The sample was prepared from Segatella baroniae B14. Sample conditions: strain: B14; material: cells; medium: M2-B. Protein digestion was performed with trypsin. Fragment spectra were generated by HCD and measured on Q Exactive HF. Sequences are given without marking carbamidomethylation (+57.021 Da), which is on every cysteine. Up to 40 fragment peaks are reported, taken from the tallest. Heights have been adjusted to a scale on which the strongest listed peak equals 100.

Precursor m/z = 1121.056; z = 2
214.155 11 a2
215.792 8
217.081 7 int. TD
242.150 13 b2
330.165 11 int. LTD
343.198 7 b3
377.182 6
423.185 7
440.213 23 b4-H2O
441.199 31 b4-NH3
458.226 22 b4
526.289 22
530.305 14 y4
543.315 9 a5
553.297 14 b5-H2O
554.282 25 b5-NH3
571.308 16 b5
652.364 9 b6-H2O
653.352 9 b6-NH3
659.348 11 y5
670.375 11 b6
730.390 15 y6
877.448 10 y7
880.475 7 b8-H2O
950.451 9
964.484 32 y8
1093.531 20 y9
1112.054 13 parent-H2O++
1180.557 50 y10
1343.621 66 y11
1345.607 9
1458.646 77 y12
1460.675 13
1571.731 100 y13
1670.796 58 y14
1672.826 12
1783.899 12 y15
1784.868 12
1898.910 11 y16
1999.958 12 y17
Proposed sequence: QLTDIVLDYSESFAEQNLR 0.99
PTMs: none
Formula: C98H153N25O35
Explained intensity: 88%
Backbone bonds with an ion: 14 of 18
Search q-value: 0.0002
Order taken from the database: Q1-L2, Q16-R19